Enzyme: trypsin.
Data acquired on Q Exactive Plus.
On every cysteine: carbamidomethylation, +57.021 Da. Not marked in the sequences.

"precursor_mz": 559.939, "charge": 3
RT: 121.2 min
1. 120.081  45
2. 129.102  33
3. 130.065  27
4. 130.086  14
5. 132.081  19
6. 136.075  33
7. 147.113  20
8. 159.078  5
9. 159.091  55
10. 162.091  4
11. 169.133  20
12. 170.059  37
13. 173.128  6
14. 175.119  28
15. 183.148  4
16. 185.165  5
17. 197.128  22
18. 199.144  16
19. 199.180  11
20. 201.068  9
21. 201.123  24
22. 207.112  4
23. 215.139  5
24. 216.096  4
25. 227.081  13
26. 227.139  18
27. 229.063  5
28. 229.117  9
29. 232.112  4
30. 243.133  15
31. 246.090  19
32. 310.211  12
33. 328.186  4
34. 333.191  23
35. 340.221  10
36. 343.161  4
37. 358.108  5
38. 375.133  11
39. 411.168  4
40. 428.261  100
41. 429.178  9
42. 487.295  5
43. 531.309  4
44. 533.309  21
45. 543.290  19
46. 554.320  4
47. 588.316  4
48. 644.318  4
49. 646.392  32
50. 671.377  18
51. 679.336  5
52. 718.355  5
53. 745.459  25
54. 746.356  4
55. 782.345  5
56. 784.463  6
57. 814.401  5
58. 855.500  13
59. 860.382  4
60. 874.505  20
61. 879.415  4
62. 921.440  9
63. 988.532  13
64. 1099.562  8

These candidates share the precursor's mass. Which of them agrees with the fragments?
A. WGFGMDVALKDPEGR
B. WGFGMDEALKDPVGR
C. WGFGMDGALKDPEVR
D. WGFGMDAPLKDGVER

Option B, WGFGMDEALKDPVGR. Series b and y, matched ions: 4 for A, 9 for B, 4 for C and 4 for D.

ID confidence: 99%
Fragment ions:
- 175.119: y1
- 428.261: y4
- 543.290: y5
- 671.377: y6
- 784.463: y7
- 855.500: y8
- 1099.562: y10
- 644.318: y12²⁺
- 746.356: y14²⁺
- 120.081: F immonium
- 159.091: W immonium